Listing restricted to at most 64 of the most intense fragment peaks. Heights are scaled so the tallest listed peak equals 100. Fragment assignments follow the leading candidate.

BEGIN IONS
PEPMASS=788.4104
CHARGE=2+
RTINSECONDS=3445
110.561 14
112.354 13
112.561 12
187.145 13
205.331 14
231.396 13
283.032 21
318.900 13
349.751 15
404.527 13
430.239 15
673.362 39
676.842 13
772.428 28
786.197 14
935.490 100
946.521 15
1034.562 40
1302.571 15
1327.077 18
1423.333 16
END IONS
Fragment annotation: [(430.24, "y4+"), (673.36, "y7+"), (772.43, "y8+"), (935.49, "y9+"), (1034.56, "y10+")]
Peptide: ALDNQVYVATASPAR
Match probability: 0.90
Also possible: none
Modifications: none; Chemical formula: C68H110N20O23; Theoretical neutral mass: 1574.8053 Da; Precursor error: +0.6 ppm; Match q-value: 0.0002; From protein: omega-amidase (NIT2, A0A671VY50); Observed mass: 1574.806 Da; Residues whose order the peaks leave open: A1-Q5, A9-A11, S12-R15

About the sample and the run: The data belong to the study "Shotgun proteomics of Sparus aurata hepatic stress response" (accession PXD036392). Species of origin: Sparus aurata. The peptides result from digestion with trypsin. For these measurements the instrument was Q Exactive.